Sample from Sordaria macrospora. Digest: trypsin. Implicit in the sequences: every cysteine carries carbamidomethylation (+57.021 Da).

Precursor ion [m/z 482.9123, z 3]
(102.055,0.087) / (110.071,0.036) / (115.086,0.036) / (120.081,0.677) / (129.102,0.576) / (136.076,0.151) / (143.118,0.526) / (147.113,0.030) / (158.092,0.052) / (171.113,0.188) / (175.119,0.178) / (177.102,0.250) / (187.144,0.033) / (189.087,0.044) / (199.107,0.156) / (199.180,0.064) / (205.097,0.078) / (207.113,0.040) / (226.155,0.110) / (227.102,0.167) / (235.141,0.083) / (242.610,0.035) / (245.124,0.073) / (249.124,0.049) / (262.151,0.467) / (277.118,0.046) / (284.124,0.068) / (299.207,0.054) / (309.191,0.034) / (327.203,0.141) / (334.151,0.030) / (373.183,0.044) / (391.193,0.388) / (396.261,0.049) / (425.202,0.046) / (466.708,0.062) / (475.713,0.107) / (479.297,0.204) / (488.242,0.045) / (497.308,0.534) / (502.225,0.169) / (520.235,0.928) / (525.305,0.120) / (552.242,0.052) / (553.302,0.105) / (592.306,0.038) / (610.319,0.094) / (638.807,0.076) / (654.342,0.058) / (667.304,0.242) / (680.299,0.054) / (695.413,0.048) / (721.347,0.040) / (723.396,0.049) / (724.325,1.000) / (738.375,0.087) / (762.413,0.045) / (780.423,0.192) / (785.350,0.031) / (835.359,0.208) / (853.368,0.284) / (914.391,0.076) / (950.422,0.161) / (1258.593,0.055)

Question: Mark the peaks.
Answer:
724.33,y6
520.24,y4
120.08,F immonium
497.31,b5
143.12,a2
262.15,y2
391.19,y3
853.37,y7
177.10,int GF-CO
667.30,y5
835.36,y7-H2O
479.30,b5-H2O
780.42,b8
171.11,b2
175.12,y1
502.23,y4-H2O
227.10,int PE
950.42,y8
199.11,int PT
327.20,int KPT
226.16,int KP
475.71,y8++
102.06,E immonium
205.10,int GF
638.81,y11++
245.12,y2-NH3
284.12,int PEG
466.71,y8-H2O++
1258.59,y11-H2O
299.21,b3
158.09,y1-NH3
396.26,b4
723.40,b7
249.12,int FE-CO
425.20,int PTPE
277.12,int FE
762.41,b8-H2O
373.18,y3-H2O
309.19,int KPT-H2O

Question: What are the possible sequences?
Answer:
1) GIKPTPEGFEESR (firm, 99%)

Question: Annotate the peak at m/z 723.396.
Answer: Ion: b7. m/z: 723.396. Corresponds to the first 7 residues (GIKPTPE), charge 1+.

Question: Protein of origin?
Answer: Uncharacterized protein (SMACR_05036, A0A8S9A7V3), residues 103 to 115.

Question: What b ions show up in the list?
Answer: b2, b3, b4, b5, b7 and b8.